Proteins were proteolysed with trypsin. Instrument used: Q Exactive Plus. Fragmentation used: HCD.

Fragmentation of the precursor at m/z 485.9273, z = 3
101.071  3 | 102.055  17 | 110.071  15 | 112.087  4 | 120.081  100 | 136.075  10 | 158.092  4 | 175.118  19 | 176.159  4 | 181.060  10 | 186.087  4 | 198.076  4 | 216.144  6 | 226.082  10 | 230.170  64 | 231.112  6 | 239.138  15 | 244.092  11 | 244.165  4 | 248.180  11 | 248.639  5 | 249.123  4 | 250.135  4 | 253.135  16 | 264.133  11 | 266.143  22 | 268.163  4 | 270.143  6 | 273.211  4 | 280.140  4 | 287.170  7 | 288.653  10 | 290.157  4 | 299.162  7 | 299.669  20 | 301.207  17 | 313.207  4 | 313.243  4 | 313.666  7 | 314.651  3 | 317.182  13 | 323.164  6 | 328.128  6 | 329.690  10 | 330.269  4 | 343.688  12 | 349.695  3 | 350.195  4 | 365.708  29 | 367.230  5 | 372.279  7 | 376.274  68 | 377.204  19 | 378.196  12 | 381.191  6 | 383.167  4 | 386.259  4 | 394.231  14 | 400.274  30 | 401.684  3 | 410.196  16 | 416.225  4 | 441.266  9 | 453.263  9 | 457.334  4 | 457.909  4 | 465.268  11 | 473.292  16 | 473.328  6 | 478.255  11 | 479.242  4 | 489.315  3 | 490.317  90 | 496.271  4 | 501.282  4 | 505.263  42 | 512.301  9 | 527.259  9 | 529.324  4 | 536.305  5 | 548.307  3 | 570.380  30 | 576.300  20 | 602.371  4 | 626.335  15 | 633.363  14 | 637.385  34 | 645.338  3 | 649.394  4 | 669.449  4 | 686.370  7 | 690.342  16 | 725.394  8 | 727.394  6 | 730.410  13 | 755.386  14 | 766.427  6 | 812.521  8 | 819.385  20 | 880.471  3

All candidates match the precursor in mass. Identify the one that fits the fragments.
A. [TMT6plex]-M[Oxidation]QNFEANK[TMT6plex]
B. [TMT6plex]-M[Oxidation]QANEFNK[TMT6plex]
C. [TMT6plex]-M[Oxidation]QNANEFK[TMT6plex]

Answer: B
Looking at matched b and y ions, we get 4 for A, 10 for B and 5 for C.

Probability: 99%
Assigned peaks: [(101.071, "Q immonium"), (102.055, "E immonium"), (120.081, "F immonium"), (230.170, "tag ion"), (376.274, "y1"), (377.204, "b1"), (441.266, "b2-CH4SO"), (473.292, "y2-NH3"), (490.317, "y2"), (505.263, "b2"), (512.301, "b3-CH4SO"), (548.307, "a3"), (576.300, "b3"), (637.385, "y3"), (690.342, "b4"), (755.386, "b5-CH4SO"), (766.427, "y4"), (819.385, "b5"), (880.471, "y5")]